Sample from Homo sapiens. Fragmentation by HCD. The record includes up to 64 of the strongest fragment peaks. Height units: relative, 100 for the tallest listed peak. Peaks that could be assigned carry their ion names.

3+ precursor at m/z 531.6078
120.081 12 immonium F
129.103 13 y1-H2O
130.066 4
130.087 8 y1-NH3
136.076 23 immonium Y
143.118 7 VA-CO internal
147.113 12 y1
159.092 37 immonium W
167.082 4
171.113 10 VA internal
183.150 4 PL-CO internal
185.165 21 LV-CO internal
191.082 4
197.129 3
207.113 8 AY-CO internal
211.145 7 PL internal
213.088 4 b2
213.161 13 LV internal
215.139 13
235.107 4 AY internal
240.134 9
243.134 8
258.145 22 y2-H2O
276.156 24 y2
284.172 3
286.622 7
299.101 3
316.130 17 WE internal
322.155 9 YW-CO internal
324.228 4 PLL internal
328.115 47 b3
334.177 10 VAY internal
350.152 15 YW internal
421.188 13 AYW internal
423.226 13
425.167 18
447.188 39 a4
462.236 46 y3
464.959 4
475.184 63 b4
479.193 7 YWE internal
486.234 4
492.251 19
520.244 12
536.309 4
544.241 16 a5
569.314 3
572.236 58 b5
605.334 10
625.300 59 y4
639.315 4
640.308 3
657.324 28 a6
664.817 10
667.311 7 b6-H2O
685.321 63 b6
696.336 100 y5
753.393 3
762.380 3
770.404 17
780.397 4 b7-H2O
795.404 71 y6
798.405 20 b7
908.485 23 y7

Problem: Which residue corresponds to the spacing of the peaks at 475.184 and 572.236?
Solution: The gap equals 97.052 and corresponds to proline (P), which has a residue mass of 97.053.

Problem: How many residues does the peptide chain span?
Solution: 13 amino acid residues.

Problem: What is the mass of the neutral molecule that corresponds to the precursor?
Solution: 1591.802 Da, calculated as (m/z − 1.00728) × 3.

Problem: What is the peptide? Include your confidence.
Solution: PDDFPLLVAYWEK
Match confidence: confident

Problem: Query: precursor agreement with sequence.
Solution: Calculation gives m/z 531.6047, hence an error of +5.8 ppm.

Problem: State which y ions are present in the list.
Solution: y1, y2, y3, y4, y5, y6 and y7.